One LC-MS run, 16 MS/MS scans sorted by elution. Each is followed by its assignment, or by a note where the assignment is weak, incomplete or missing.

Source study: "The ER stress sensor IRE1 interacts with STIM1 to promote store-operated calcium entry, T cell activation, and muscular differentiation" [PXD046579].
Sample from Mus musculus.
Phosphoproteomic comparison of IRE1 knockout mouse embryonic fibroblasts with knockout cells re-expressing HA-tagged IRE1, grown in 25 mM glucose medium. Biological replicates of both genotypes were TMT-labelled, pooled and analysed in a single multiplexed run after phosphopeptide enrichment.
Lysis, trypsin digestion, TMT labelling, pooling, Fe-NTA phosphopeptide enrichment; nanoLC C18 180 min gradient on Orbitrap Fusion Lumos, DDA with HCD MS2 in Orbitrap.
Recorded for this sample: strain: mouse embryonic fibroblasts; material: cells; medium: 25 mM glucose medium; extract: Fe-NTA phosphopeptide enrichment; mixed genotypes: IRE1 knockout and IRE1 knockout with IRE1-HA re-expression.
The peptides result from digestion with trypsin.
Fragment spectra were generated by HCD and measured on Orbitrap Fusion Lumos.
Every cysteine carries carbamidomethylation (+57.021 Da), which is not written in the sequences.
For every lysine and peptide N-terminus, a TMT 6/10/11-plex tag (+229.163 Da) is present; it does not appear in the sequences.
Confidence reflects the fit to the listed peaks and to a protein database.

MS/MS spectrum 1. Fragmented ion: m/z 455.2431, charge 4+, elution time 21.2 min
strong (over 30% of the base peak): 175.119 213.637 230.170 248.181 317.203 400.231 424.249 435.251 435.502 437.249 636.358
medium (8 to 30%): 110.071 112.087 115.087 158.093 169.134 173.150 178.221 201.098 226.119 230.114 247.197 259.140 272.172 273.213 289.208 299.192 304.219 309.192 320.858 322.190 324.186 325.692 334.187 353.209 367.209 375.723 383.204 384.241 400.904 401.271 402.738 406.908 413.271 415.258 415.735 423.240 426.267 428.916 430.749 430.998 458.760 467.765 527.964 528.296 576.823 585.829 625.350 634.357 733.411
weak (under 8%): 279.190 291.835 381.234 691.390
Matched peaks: 175.119 (y1+ +R); 400.231 (y3+ +PQ); 375.723 (y6++ +PPR); 424.249 (y7++ +P); 317.203 (b1+ +S); 402.738 (b5++); 158.093 (y1-NH3+); 383.204 (y3-NH3+); 636.358 (y5-NH3+); 733.411 (y6-NH3+); 367.209 (y6-NH3++); 415.735 (y7-NH3++); 458.760 (y8-H3PO4++); 437.249 (b6-H3PO4++); 289.208 (a1+); 426.267 (a2+); 430.749 (precursor-H3PO4++++); 110.071 (imm. H); 112.087 (imm. R-NH3); 230.170 (intact tag); 430.998 (precursor-H3PO4++++ iso1)
Peptide: SHPPRS(ph)PPPRPQR (near certain)
Modified residues: phosphorylation on S6
Calculated monoisotopic mass: 1816.9413 Da
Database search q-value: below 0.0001
Protein match: Leucine-rich repeat and fibronectin type-III domain-containing protein 4 (Lrfn4, Q80XU8)

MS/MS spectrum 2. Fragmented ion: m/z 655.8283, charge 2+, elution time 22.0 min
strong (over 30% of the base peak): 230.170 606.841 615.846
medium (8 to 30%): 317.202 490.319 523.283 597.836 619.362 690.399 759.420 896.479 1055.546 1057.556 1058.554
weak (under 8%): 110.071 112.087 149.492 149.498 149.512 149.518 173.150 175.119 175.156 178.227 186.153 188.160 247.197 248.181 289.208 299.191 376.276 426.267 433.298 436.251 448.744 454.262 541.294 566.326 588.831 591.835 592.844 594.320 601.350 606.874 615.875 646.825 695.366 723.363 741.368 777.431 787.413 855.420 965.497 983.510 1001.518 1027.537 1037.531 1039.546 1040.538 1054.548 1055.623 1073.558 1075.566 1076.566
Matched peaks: 376.276 (y1+ +K); 433.298 (y2+ +G); 490.319 (y3+ +G); 619.362 (y4+ +E); 690.399 (y5+ +A); 317.202 (b1+ +S); 454.262 (b2+ +H); 601.350 (y4-H2O+); 759.420 (y6-H3PO4+); 896.479 (y7-H3PO4+); 448.744 (y7-H3PO4++); 436.251 (b2-H2O+); 523.283 (b3-H3PO4+); 594.320 (b4-H3PO4+); 723.363 (b5-H3PO4+); 289.208 (a1+); 426.267 (a2+); 606.841 (precursor-H3PO4++); 646.825 (precursor-H2O++); 110.071 (imm. H); 230.170 (intact tag)
Peptide: SHS(ph)AEGGK (near certain)
Modified residues: phosphorylation on S3
Calculated monoisotopic mass: 1309.6433 Da
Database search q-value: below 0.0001
Protein match: Cyclin-dependent kinase 11B (Cdk11b, P24788)

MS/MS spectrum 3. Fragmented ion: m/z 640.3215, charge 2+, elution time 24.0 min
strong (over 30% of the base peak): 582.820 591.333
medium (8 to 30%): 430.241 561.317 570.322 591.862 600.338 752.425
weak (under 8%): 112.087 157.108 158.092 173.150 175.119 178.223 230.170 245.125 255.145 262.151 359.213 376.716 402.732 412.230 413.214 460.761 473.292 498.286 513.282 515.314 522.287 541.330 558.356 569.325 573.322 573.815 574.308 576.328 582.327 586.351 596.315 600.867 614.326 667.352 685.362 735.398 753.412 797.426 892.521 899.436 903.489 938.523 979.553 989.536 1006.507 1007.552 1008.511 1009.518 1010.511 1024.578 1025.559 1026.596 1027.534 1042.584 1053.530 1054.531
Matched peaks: 175.119 (y1+ +R); 262.151 (y2+ +S); 430.241 (y4+ +PA); 359.213 (b1+ +E); 515.314 (b2+ +R); 586.351 (b3+ +A); 157.108 (y1-H2O+); 158.092 (y1-NH3+); 245.125 (y2-NH3+); 412.230 (y4-H2O+); 413.214 (y4-NH3+); 596.315 (y6-H3PO4+); 667.352 (y7-H3PO4+); 498.286 (b2-NH3+); 569.325 (b3-NH3+); 752.425 (b5-H3PO4+); 376.716 (b5-H3PO4++); 460.761 (b7-H3PO4++); 1007.552 (b8-H3PO4+); 558.356 (a3+); 591.333 (precursor-H3PO4++); 112.087 (imm. R-NH3); 230.170 (intact tag)
Peptide: ERAPS(ph)PASR (near certain)
Modified residues: phosphorylation on S5
Calculated monoisotopic mass: 1278.6285 Da
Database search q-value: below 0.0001
Protein match: Serine/arginine repetitive matrix protein 2 (Srrm2, Q8BTI8)

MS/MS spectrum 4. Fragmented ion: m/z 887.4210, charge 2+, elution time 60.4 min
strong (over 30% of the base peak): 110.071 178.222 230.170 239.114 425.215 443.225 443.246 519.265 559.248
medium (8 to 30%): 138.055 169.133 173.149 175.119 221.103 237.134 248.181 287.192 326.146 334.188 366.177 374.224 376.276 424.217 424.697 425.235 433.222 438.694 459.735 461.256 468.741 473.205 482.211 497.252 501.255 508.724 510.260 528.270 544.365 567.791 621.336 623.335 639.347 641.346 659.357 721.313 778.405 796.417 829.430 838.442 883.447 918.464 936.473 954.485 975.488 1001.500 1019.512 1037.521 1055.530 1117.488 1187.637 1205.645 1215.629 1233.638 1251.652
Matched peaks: 443.225 (y4+); 639.347 (y6+ +PV); 287.192 (b1+ +G); 374.224 (b2+ +S); 461.256 (b3+ +S); 659.357 (b5+ +PT); 796.417 (b6+ +H); 883.447 (b7+ +S); 954.485 (b8+ +A); 425.215 (y4-H2O+); 621.336 (y6-H2O+); 443.246 (b3-H2O+); 641.346 (b5-H2O+); 778.405 (b6-H2O+); 433.222 (b7-H2O++); 936.473 (b8-H2O+); 468.741 (b8-H2O++); 1037.521 (b9-H3PO4+); 1117.488 (b9-H2O+); 519.265 (b9-H3PO4++); 559.248 (b9-H2O++); 567.791 (b10-H3PO4++); 1233.638 (b11-H3PO4+); 838.442 (precursor-H3PO4++); 221.103 (internal TH-H2O); 237.134 (internal VH); 239.114 (internal TH); 326.146 (internal THS); 334.188 (internal PVH); 110.071 (imm. H); 230.170 (intact tag)
Peptide: GSSPTHSAT(ph)PVHTSV (likely); alternatively GSSPTHSATPVHTS(ph)V (long shot); alternatively GSSPTHSATPVHT(ph)SV (long shot); alternatively GSSPTHS(ph)ATPVHTSV (long shot)
Same sequence; the site is what is uncertain.
Protein match: Phosphatidylinositol-3-phosphate phosphatase MTMR1 (Mtmr1, Q9Z2C4)

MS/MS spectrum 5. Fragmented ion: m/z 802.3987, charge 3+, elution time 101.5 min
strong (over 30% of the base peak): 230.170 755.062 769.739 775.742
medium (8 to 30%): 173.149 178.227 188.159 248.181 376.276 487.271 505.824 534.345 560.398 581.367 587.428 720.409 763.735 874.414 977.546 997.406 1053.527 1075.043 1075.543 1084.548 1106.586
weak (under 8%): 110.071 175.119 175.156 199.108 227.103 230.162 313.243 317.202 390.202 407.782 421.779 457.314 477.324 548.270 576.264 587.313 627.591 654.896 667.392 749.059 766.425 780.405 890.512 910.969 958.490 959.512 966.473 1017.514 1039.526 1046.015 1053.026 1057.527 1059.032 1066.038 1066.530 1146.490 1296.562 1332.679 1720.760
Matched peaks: 376.276 (y1+ +K); 477.324 (y2+ +T); 534.345 (y3+ +G); 720.409 (y5+ +GE); 890.512 (y7+ +GL); 977.546 (y8+ +S); 1106.586 (y9+ +E); 1332.679 (y11+ +PE); 910.969 (y15++); 317.202 (b1+ +S); 230.162 (y2-H2O++); 487.271 (b3-H3PO4+); 966.473 (b17-H3PO4++); 769.739 (precursor-H3PO4+++); 230.170 (intact tag)
Peptide: STS(ph)FRQGPEESGLGEGTK (likely); alternatively ST(ph)SFRQGPEESGLGEGTK (long shot)
Same sequence; the site is what is uncertain.
Protein match: Unconventional myosin-XVIIIa (Myo18a, Q9JMH9)

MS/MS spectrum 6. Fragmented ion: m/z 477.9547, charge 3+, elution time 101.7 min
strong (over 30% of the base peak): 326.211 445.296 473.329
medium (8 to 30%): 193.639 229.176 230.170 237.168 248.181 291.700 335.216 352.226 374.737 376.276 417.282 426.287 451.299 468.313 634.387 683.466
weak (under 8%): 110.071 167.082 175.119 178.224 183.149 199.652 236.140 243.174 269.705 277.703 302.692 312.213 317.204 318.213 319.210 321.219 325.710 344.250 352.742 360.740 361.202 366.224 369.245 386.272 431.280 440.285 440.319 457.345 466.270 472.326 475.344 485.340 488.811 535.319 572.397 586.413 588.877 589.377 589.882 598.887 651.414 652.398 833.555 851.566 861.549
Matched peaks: 376.276 (y1+ +K); 473.329 (y2+ +P); 237.168 (y2++); 586.413 (y3+ +L); 683.466 (y4+ +P); 386.272 (b1+ +R); 193.639 (b1++); 485.340 (b2+ +V); 243.174 (b2++); 291.700 (b3++ +P); 468.313 (b2-NH3+); 651.414 (b4-H3PO4+); 326.211 (b4-H3PO4++); 374.737 (b5-H3PO4++); 861.549 (b6-H3PO4+); 431.280 (b6-H3PO4++); 457.345 (a2+); 445.296 (precursor-H3PO4+++); 230.170 (intact tag)
Peptide: RVPS(ph)PLPK (near certain)
Modified residues: phosphorylation on S4
Calculated monoisotopic mass: 1430.8416 Da
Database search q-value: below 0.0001
Protein match: Ubiquitin-associated domain-containing protein 1 (Ubac1, Q8VDI7)

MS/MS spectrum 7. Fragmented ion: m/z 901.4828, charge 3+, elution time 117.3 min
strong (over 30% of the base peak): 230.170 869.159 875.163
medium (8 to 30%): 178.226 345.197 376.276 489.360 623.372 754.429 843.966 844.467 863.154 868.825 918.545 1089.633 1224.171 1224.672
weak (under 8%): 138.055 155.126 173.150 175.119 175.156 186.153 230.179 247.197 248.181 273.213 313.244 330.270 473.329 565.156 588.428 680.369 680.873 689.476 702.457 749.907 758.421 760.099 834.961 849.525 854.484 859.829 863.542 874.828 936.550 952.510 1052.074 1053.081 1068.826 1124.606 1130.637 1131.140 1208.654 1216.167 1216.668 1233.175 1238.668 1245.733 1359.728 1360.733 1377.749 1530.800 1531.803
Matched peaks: 376.276 (y1+ +K); 489.360 (y2+ +L); 588.428 (y3+ +V); 689.476 (y4+ +T); 863.542 (y6+ +SS); 1089.633 (y8+ +PE); 1245.733 (y9+ +R); 623.372 (y9++); 843.966 (y13++); 345.197 (b1+ +D); 702.457 (b2+ +K); 849.525 (b3+ +F); 834.961 (y13-H2O++); 1130.637 (y16-H3PO4++); 918.545 (b4-H3PO4+); 1359.728 (b8-H3PO4+); 680.369 (b8-H3PO4++); 758.421 (b9-H3PO4++); 868.825 (precursor-H3PO4+++); 230.170 (intact tag); 680.873 (b8-H3PO4++ iso1); 844.467 (y13++ iso1); 1131.140 (y16-H3PO4++ iso1); 1360.733 (b8-H3PO4+ iso1)
Peptide: DKFS(ph)PTQDRPESSTVLK (very likely); alternatively DKFSPT(ph)QDRPESSTVLK (long shot)
Same sequence; the site is what is uncertain.
Modified residues: phosphorylation on S4
Calculated monoisotopic mass: 2701.4296 Da
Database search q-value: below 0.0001
Protein match: Serine/arginine repetitive matrix protein 2 (Srrm2, Q8BTI8)

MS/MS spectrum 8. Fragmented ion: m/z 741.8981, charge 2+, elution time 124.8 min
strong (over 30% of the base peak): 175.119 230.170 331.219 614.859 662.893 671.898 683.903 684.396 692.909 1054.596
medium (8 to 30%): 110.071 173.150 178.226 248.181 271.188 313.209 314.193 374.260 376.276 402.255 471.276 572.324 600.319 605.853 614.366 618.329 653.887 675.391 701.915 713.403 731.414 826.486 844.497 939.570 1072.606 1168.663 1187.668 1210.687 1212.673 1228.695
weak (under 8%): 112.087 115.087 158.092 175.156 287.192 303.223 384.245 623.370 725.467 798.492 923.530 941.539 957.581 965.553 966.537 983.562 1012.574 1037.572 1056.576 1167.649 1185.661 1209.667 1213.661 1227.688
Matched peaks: 175.119 (y1+ +R); 331.219 (y2+ +R); 1072.606 (y9+); 158.092 (y1-NH3+); 313.209 (y2-H2O+); 314.193 (y2-NH3+); 983.562 (y8-H2O+); 384.245 (b2-H3PO4+); 471.276 (b3-H3PO4+); 600.319 (b4-H3PO4+); 713.403 (b5-H3PO4+); 826.486 (b6-H3PO4+); 939.570 (b7-H3PO4+); 1054.596 (b8-H3PO4+); 1210.687 (b9-H3PO4+); 605.853 (b9-H3PO4++); 692.909 (precursor-H3PO4++); 112.087 (imm. R-NH3); 230.170 (intact tag)
Peptide: T(ph)ASELLLDRR (toss-up); alternatively TAS(ph)ELLLDRR (toss-up)
Same sequence; the site is what is uncertain.

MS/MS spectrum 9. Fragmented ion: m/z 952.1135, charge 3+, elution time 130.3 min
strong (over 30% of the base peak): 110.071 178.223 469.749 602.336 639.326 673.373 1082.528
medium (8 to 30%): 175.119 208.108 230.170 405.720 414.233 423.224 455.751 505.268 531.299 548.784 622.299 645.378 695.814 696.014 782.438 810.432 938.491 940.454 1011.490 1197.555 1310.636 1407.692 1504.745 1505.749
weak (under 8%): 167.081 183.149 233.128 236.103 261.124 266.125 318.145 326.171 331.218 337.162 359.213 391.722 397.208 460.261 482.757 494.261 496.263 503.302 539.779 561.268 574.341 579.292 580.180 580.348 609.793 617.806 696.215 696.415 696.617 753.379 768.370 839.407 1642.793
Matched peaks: 175.119 (y1+ +R); 639.326 (y5+); 768.370 (y6+ +E); 839.407 (y7+ +A); 940.454 (y8+ +T); 1011.490 (y9+ +A); 1082.528 (y10+ +A); 1197.555 (y11+ +D); 1310.636 (y12+ +I); 1407.692 (y13+ +P); 1504.745 (y14+ +P); 359.213 (b1+ +E); 460.261 (b2+ +T); 531.299 (b3+ +A); 602.336 (b4+ +A); 673.373 (b5+ +A); 810.432 (b6+ +H); 405.720 (b6++); 938.491 (b7+ +Q); 469.749 (b7++); 505.268 (b8++ +A); 548.784 (b9++ +S); 622.299 (y5-NH3+); 496.263 (b8-H2O++); 539.779 (b9-H2O++); 331.218 (a1+); 503.302 (a3+); 574.341 (a4+); 645.378 (a5+); 782.438 (a6+); 233.128 (internal PY-CO); 261.124 (internal PY); 266.125 (internal HQ); 318.145 (internal PYG); 326.171 (internal PID); 337.162 (internal AHQ); 397.208 (internal PIDA); 423.224 (internal PPID); 494.261 (internal PPIDA); 110.071 (imm. H); 230.170 (intact tag); 1505.749 (y14+ iso1)
Peptide: ETAAAHQASSS(ph)PPIDAATAEPYGFR (likely); alternatively ETAAAHQAS(ph)SSPPIDAATAEPYGFR (long shot); alternatively ETAAAHQASS(ph)SPPIDAATAEPYGFR (long shot)
Same sequence; the site is what is uncertain.
Protein match: Microtubule-associated protein 1B (Map1b, P14873)

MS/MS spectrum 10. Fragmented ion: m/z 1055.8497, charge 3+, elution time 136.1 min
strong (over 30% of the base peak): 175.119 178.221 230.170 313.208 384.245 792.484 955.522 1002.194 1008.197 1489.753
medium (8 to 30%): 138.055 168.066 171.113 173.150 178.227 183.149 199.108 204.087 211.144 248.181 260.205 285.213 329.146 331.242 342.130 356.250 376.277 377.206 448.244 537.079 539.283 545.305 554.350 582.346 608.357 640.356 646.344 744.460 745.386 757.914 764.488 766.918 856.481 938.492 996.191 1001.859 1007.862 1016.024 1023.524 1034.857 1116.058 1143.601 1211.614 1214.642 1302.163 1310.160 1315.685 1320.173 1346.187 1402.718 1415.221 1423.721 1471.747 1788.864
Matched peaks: 175.119 (y1+ +R); 745.386 (y6+); 955.522 (y8+ +PI); 1143.601 (y10+ +ST); 1214.642 (y11+ +A); 1315.685 (y12+ +T); 1402.718 (y13+ +S); 1489.753 (y14+ +S); 1788.864 (y17+ +PSD); 377.206 (b1+ +M(ox)); 448.244 (b2+ +A); 646.344 (b4+ +PT); 856.481 (b6+ +PI); 938.492 (y8-NH3+); 1471.747 (y14-H2O+); 1211.614 (y23-H3PO4++); 1346.187 (y26-H3PO4++); 384.245 (b2-CH4SO+); 582.346 (b4-CH4SO+); 792.484 (b6-CH4SO+); 640.356 (b10-H3PO4++); 329.146 (internal AEQ); 539.283 (internal PIAEQ); 230.170 (intact tag)
Peptide: M(ox)APTPIPTRS(ph)PSDSSTASTPIAEQIER (very likely)
Modified residues: oxidation on M1 and phosphorylation on S10
Calculated monoisotopic mass: 3164.5264 Da
Protein match: Drebrin (Dbn1, Q9QXS6)

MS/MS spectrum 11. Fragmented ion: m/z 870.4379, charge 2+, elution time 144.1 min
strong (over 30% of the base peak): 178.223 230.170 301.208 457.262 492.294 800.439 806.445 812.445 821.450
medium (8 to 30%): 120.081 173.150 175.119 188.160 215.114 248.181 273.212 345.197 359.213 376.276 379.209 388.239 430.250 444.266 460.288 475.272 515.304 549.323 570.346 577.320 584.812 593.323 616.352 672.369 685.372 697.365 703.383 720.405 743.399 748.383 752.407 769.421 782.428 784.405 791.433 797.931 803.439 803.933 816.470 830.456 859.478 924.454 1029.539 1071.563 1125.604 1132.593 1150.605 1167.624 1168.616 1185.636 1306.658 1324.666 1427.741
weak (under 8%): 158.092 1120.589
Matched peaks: 175.119 (y1+ +R); 379.209 (y3+ +FG); 492.294 (y4+ +I); 720.405 (y6+ +ID); 1185.636 (y10+); 593.323 (y10++); 301.208 (b1+ +A); 388.239 (b2+ +S); 158.092 (y1-NH3+); 215.114 (y2-NH3+); 475.272 (y4-NH3+); 703.383 (y6-NH3+); 859.478 (y7-NH3+); 1071.563 (y9-NH3+); 1167.624 (y10-H2O+); 1168.616 (y10-NH3+); 584.812 (y10-NH3++); 457.262 (b3-H3PO4+); 1150.605 (b9-H3PO4+); 273.212 (a1+); 821.450 (precursor-H3PO4++); 120.081 (imm. F); 230.170 (intact tag)
Peptide: ASS(ph)PPDRIDIFGR (near certain)
Modified residues: phosphorylation on S3
Calculated monoisotopic mass: 1738.8606 Da
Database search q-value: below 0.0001
Protein match: Arginine and glutamate-rich protein 1 (Arglu1, Q3UL36)

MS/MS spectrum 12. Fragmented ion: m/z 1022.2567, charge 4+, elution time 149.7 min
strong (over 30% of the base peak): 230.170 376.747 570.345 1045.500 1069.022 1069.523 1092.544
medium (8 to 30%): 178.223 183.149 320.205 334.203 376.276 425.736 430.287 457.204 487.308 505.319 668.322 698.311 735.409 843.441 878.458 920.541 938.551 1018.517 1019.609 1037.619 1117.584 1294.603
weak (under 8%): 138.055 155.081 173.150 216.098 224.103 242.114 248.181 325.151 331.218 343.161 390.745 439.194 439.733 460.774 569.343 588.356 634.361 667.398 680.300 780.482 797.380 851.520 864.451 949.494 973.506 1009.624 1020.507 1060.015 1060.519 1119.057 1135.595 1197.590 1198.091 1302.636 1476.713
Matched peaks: 376.276 (y1+ +K); 505.319 (y2+ +E); 634.361 (y3+ +E); 735.409 (y4+ +T); 864.451 (y5+ +E); 1092.544 (y7+ +PM); 1294.603 (y9+ +SD); 1069.022 (y15++); 1197.590 (y18++ +GTV); 331.218 (b1+ +T); 430.287 (b2+ +V); 487.308 (b3+ +G); 668.322 (b4+ +T(ph)); 878.458 (b6+ +PI); 949.494 (b7+ +A); 1135.595 (b9+ +SV); 1060.015 (y15-H2O++); 1060.519 (y15-NH3++); 570.345 (b4-H3PO4+); 667.398 (b5-H3PO4+); 780.482 (b6-H3PO4+); 851.520 (b7-H3PO4+); 938.551 (b8-H3PO4+); 1018.517 (b8-H2O+); 1037.619 (b9-H3PO4+); 1117.584 (b9-H2O+); 155.081 (internal PG); 216.098 (internal TN); 224.103 (internal PGS-H2O); 242.114 (internal PGS); 343.161 (internal PGST); 457.204 (internal PGSTN); 843.441 (internal PGSEKD); 230.170 (intact tag); 1069.523 (y15++ iso1); 1198.091 (y18++ iso1)
Peptide: TVGT(ph)PIASVPGSTNTGTVPGSEKDSDPMETEEK (near certain)
Modified residues: phosphorylation on T4
Calculated monoisotopic mass: 4085.0008 Da
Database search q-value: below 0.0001
Protein match: 26S proteasome non-ATPase regulatory subunit 1 (Psmd1, Q3TXS7)

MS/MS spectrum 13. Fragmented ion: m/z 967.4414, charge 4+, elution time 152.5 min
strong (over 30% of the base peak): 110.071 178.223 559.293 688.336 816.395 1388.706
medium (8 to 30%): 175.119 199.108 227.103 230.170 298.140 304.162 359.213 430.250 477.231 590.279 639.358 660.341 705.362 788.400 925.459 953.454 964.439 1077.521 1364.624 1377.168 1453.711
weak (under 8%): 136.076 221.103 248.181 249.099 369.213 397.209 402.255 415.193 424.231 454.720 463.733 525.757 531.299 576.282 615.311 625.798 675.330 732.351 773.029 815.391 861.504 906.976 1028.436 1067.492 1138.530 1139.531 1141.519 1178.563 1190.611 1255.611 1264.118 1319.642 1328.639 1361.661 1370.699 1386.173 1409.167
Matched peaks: 175.119 (y1+ +R); 304.162 (y2+ +E); 1028.436 (y8+); 1141.519 (y9+ +L); 359.213 (b1+ +E); 430.250 (b2+ +A); 559.293 (b3+ +E); 688.336 (b4+ +E); 816.395 (b5+ +Q); 953.454 (b6+ +H); 477.231 (b6++); 525.757 (b7++ +P); 590.279 (b8++ +E); 625.798 (b9++ +A); 675.330 (b10++ +V); 732.351 (b11++ +N); 415.193 (y3-H2O+); 615.311 (y5-CH4SO+); 964.439 (y8-CH4SO+); 1077.521 (y9-CH4SO+); 1190.611 (y10-CH4SO+); 1388.706 (y12-CH4SO+); 402.255 (a2+); 531.299 (a3+); 660.341 (a4+); 788.400 (a5+); 925.459 (a6+); 199.108 (internal PT); 227.103 (internal PE); 298.140 (internal PEA); 397.209 (internal PEAV); 110.071 (imm. H); 136.076 (imm. Y); 230.170 (intact tag)
Peptide: EAEEQHPEAVNWEDRPST(ph)PTILGYEVM(ox)EER (toss-up); alternatively EAEEQHPEAVNWEDRPS(ph)TPTILGYEVM(ox)EER (long shot); alternatively EAEEQHPEAVNWEDRPSTPT(ph)ILGYEVM(ox)EER (long shot)
Same sequence; the site is what is uncertain.
Protein match: Sorting nexin-16 (Snx16, Q8C080)

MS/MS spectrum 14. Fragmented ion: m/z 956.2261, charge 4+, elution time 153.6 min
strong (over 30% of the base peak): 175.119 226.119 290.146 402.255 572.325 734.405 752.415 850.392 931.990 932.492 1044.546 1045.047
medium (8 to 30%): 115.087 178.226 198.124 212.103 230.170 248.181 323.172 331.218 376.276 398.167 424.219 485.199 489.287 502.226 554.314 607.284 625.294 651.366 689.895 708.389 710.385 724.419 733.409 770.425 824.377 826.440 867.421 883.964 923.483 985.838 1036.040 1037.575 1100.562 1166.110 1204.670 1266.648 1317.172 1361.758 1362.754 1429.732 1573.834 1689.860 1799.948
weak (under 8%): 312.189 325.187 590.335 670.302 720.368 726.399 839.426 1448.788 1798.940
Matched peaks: 175.119 (y1+ +R); 290.146 (y2+ +D); 502.226 (y4+ +PD); 689.895 (y12++); 733.409 (y13++ +S); 826.440 (y15++ +GE); 931.990 (y17++ +PN); 1044.546 (y19++ +PQ); 331.218 (b1+ +T); 402.255 (b2+ +A); 489.287 (b3+ +S); 670.302 (b4+ +T(ph)); 485.199 (y4-NH3+); 1037.575 (y9-NH3+); 1361.758 (y12-NH3+); 1448.788 (y13-NH3+); 923.483 (y17-NH3++); 1036.040 (y19-NH3++); 1100.562 (y20-NH3++); 572.325 (b4-H3PO4+); 770.425 (b6-H3PO4+); 850.392 (b6-H2O+); 198.124 (internal PQ-CO); 212.103 (internal PN); 226.119 (internal PQ); 323.172 (internal PPQ); 325.187 (internal PQV); 398.167 (internal PNGE); 424.219 (internal TPPQ); 230.170 (intact tag); 932.492 (y17++ iso1); 1045.047 (y19++ iso1); 1362.754 (y12-NH3+ iso1)
Peptide: TAST(ph)PTPPQTGGSLEPQPNGESPQVAVIIRPDDR (likely); alternatively TASTPT(ph)PPQTGGSLEPQPNGESPQVAVIIRPDDR (long shot)
Same sequence; the site is what is uncertain.
Protein match: Eukaryotic translation initiation factor 4 gamma 1 (Eif4g1, Q6NZJ6)

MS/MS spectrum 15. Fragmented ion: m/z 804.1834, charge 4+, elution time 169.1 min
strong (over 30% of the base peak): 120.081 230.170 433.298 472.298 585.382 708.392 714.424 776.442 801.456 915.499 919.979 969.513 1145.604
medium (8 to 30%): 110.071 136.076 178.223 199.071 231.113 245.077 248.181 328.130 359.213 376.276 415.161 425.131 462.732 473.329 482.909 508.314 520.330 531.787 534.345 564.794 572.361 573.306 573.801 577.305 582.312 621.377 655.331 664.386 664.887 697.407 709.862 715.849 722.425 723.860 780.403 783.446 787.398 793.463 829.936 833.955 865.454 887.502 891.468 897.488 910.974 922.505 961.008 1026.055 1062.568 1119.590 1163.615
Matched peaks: 376.276 (y1+ +K); 433.298 (y2+ +G); 534.345 (y3+ +T); 621.377 (y4+ +S); 722.425 (y5+ +T); 793.463 (y6+ +A); 922.505 (y7+ +E); 697.407 (y9++ +NK); 776.442 (y11++ +GT); 833.955 (y12++ +D); 891.468 (y13++ +D); 919.979 (y14++ +G); 969.513 (y15++ +V); 1026.055 (y16++ +L); 359.213 (b1+ +E); 472.298 (b2+ +L); 585.382 (b3+ +L); 714.424 (b4+ +E); 801.456 (b5+ +S); 915.499 (b6+ +N); 1062.568 (b7+ +F); 1163.615 (b8+ +T); 910.974 (y14-H2O++); 961.008 (y15-NH3++); 783.446 (b5-H2O+); 897.488 (b6-H2O+); 1145.604 (b8-H2O+); 887.502 (a6+); 120.081 (imm. F); 230.170 (intact tag)
Peptide: ELLESNFTLVGDDGTNKEATSTGK (near certain)
Modified residues: only the fixed ones
Calculated monoisotopic mass: 3212.7021 Da
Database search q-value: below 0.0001
Protein match: PAT complex subunit CCDC47 (Ccdc47, Q9D024)

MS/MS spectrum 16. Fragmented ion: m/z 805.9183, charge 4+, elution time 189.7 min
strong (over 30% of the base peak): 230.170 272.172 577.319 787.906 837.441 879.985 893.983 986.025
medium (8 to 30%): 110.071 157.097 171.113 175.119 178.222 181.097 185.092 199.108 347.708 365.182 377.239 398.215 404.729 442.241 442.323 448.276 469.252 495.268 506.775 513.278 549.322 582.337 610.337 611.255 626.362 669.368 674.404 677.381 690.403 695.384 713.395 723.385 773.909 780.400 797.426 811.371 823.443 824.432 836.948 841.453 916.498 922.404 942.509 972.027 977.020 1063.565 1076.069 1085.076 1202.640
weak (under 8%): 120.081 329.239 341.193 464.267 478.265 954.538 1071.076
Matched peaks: 175.119 (y1+ +R); 272.172 (y2+ +P); 611.255 (y5+ +ATS(ph)); 811.371 (y7+ +SL); 377.239 (b1+ +F); 448.276 (b2+ +A); 577.319 (b3+ +E); 690.403 (b4+ +L); 916.498 (b6+ +PE); 1063.565 (b7+ +F); 610.337 (b8++ +R); 723.385 (b10++ +PE); 787.906 (b11++ +E); 837.441 (b12++ +V); 893.983 (b13++ +L); 942.509 (b14++ +P); 986.025 (b15++ +S); 1085.076 (b17++ +PT); 341.193 (y3-H3PO4+); 442.241 (y4-H3PO4+); 513.278 (y5-H3PO4+); 626.362 (y6-H3PO4+); 713.395 (y7-H3PO4+); 841.453 (y8-H3PO4+); 922.404 (y8-NH3+); 954.538 (y9-H3PO4+); 1202.640 (b8-NH3+); 977.020 (b15-H2O++); 1076.069 (b17-H2O++); 549.322 (a3+); 157.097 (internal PS-CO); 171.113 (internal PT-CO); 181.097 (internal PT-H2O); 185.092 (internal PS); 199.108 (internal PT); 120.081 (imm. F); 230.170 (intact tag)
Peptide: FAELPEFRPEEVLPSPTLQSLATS(ph)PR (near certain)
Modified residues: phosphorylation on S24
Calculated monoisotopic mass: 3219.6420 Da
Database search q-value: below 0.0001
Protein match: Protein capicua homolog (Cic, Q924A2)